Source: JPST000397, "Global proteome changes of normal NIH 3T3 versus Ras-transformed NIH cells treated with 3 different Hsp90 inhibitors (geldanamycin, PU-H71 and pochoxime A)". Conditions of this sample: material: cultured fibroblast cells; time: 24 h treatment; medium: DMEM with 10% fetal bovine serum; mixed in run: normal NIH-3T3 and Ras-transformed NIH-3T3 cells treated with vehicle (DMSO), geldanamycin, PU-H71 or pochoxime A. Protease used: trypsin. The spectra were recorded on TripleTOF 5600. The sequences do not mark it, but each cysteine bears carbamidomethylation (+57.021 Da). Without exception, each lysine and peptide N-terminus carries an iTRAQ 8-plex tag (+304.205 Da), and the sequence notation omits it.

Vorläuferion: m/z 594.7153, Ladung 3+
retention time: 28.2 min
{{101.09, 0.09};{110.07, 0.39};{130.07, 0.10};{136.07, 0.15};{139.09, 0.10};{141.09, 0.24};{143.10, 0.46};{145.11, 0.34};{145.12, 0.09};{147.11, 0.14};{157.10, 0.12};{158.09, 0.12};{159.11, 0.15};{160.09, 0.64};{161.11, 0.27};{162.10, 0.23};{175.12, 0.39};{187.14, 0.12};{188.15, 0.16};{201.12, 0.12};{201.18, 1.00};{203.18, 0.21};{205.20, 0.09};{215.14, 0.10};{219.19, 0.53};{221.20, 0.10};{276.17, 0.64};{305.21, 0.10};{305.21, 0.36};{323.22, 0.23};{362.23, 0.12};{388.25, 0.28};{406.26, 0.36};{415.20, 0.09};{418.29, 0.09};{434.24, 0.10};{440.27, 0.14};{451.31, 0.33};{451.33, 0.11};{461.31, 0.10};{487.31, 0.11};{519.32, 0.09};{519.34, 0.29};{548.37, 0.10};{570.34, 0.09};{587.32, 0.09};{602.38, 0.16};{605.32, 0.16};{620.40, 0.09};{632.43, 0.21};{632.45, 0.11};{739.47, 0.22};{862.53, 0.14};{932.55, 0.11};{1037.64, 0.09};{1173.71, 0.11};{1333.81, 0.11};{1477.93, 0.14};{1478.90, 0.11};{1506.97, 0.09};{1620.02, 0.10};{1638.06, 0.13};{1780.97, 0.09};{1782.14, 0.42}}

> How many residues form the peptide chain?
The peptide has 10 residues.

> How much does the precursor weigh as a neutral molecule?
The value is 1781.124 Da, the product of (m/z − 1.00728) and 3.

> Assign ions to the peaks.
175.12 y1 | 276.17 y2 | 605.32 y5 | 1037.64 y6 | 519.32 y6 2+ | 406.26 b1 | 519.34 b2 | 632.43 b3 | 1506.97 b8 | 158.09 y1-NH3 | 587.32 y5-H2O | 1782.14 prec | 305.21 whole tag

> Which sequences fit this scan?
TLLIKTVETR - very strong

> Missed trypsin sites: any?
1, located after K5.

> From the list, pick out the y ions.
y1, y2, y5 and y6.

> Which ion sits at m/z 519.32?
The ion at m/z 519.32 is y6 2+, corresponding to the last 6 residues (KTVETR), charge 2+.

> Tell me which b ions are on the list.
b1, b2, b3 and b8.